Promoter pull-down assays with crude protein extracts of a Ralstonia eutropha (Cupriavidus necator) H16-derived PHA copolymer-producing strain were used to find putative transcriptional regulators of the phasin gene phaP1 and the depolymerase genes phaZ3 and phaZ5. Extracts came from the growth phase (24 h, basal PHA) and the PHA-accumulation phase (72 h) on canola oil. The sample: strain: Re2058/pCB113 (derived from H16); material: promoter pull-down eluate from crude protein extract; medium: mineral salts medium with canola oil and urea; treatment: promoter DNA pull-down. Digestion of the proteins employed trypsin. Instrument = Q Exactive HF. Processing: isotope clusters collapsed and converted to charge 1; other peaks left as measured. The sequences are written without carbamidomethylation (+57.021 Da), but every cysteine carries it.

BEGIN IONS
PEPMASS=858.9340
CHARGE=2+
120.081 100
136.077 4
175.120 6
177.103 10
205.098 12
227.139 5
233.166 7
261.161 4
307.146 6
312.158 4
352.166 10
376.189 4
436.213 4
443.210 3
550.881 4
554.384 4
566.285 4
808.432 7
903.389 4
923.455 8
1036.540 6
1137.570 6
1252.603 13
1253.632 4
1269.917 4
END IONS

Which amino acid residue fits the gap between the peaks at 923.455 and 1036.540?
The residue matching the gap of 113.085 is leucine or isoleucine (L/I), residue mass 113.084.

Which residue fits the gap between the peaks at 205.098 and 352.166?
The difference is 147.068, which corresponds to phenylalanine (F), residue mass 147.068.

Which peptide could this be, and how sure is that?
GFFLDTLDSYQLAAR [99%]

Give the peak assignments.
175.120 y1; 808.432 y7; 923.455 y8; 1036.540 y9; 1137.570 y10; 1252.603 y11; 205.098 b2; 352.166 b3; 177.103 a2; 233.166 internal FL-CO; 261.161 internal FL; 376.189 internal FLD; 120.081 F immonium; 136.077 Y immonium

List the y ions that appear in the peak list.
y1, y7, y8, y9, y10 and y11.

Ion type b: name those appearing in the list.
b2 and b3.